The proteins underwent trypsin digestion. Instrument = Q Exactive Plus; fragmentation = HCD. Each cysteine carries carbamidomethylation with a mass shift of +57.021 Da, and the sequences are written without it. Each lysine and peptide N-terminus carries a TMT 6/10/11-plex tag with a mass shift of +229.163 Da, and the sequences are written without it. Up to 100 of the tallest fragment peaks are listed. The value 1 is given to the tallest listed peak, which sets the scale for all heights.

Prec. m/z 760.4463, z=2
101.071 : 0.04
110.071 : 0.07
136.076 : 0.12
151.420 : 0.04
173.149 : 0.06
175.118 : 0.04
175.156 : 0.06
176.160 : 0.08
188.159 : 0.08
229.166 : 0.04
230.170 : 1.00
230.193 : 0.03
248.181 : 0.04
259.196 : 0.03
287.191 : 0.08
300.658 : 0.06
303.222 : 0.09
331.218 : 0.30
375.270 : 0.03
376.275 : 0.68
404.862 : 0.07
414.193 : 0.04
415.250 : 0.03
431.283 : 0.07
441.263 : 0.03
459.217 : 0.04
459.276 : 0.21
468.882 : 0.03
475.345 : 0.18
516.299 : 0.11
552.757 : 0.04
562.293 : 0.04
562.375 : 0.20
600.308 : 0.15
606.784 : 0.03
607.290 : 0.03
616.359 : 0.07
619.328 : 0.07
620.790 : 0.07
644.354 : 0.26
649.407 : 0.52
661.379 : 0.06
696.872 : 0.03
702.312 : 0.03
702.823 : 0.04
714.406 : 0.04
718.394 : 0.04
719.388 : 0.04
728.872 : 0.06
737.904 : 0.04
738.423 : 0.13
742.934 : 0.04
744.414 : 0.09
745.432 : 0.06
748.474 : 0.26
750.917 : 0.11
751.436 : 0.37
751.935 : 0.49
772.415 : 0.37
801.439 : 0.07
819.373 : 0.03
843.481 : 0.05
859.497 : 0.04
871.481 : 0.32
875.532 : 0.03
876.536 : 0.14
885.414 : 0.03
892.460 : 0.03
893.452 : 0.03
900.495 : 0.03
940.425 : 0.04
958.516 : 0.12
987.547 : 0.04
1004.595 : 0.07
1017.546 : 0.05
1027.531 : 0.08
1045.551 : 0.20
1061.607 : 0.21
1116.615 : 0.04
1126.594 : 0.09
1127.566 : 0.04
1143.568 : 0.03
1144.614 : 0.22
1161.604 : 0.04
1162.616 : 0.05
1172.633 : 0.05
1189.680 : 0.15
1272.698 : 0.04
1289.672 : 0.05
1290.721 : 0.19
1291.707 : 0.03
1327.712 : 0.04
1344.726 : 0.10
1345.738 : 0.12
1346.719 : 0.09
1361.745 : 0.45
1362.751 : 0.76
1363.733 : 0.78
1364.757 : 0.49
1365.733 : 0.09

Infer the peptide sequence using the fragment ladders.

With m/z 760.4463 and charge 2+, the precursor has a neutral mass of 1518.878 Da.

The y ions, taken from the C-terminus, build up from water plus a proton (19.018):
y1 376.275: +357.257 = K(+229.16)
y2 475.345: +99.070 = V
y3 562.375: +87.030 = S
y4 649.407: +87.032 = S
y5 748.474: +99.067 = V
y6 876.536: +128.062 = Q
y7 1004.595: +128.059 = Q
y8 1061.607: +57.012 = G
y9 1189.680: +128.073 = Q
From the end of the y ladder to the whole peptide (MH+): 330.21 = T with the terminal +229.16

Stepping through the b ions from the N-terminus, beginning from a proton (1.007):
b1 331.218: +330.211 = T with the terminal +229.16
b2 459.276: +128.058 = Q
b3 516.299: +57.023 = G
b4 644.354: +128.055 = Q
b5 772.415: +128.061 = Q
b6 871.481: +99.066 = V
b7 958.516: +87.035 = S
b8 1045.551: +87.035 = S
b9 1144.614: +99.063 = V
From: last b ion; to: whole peptide (MH+ - H2O); difference: 357.26 = K(+229.16)

The peptide TQGQQVSSVK is the match, with a theoretical mass of 1518.877 Da.

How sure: 99%
Assignments: 376.275 y1 +K, 475.345 y2 +V, 562.375 y3 +S, 649.407 y4 +S, 748.474 y5 +V, 876.536 y6 +Q, 1004.595 y7 +Q, 1061.607 y8 +G, 1189.680 y9 +Q, 331.218 b1 +T, 459.276 b2 +Q, 516.299 b3 +G, 644.354 b4 +Q, 772.415 b5 +Q, 871.481 b6 +V, 958.516 b7 +S, 1045.551 b8 +S, 1144.614 b9 +V, 1172.633 y9-NH3, 441.263 b2-H2O, 1027.531 b8-H2O, 1126.594 b9-H2O, 303.222 a1, 431.283 a2, 616.359 a4, 1017.546 a8, 1116.615 a9, 751.436 precursor-H2O^2, 751.935 precursor-NH3^2, 101.071 immonium Q, 230.170 whole tag